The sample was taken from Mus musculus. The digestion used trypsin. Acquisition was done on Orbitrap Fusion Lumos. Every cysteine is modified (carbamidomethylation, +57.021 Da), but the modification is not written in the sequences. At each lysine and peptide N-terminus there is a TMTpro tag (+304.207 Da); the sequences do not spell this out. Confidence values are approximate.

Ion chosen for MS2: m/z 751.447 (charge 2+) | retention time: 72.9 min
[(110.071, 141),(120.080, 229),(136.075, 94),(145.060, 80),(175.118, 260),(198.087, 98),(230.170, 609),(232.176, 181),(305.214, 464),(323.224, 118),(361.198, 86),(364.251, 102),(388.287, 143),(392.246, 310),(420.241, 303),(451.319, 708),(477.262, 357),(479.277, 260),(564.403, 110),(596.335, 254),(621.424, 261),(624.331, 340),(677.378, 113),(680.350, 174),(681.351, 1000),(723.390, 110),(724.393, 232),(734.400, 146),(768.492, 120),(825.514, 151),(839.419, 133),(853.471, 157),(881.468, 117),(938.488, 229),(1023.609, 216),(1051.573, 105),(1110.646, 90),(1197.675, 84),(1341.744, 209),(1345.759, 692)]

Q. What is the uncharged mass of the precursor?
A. 1500.879 Da [(m/z − 1.00728) × 2].

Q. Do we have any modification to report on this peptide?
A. Nope.

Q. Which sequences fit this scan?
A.
#1 SSPTGFGIK: 0.99

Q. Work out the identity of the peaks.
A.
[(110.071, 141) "?",(120.080, 229) "Imm-F",(136.075, 94) "?",(145.060, 80) "?",(175.118, 260) "?",(198.087, 98) "?",(230.170, 609) "?",(232.176, 181) "?",(305.214, 464) "intact tag",(323.224, 118) "?",(361.198, 86) "?",(364.251, 102) "a1+",(388.287, 143) "?",(392.246, 310) "b1+",(420.241, 303) "?",(451.319, 708) "y1+",(477.262, 357) "?",(479.277, 260) "b2+",(564.403, 110) "y2+",(596.335, 254) "?",(621.424, 261) "y3+",(624.331, 340) "?",(677.378, 113) "b4+",(680.350, 174) "?",(681.351, 1000) "?",(723.390, 110) "?",(724.393, 232) "?",(734.400, 146) "b5+",(768.492, 120) "y4+",(825.514, 151) "y5+",(839.419, 133) "?",(853.471, 157) "a6+",(881.468, 117) "b6+",(938.488, 229) "b7+",(1023.609, 216) "y7+",(1051.573, 105) "b8+",(1110.646, 90) "y8+",(1197.675, 84) "?",(1341.744, 209) "?",(1345.759, 692) "?"]

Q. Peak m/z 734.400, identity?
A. Assignment for m/z 734.400: b5+, i.e. the first 5 residues (SSPTG), charge 1+.

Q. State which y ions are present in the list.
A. y1, y2, y3, y4, y5, y7 and y8.

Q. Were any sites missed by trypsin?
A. None.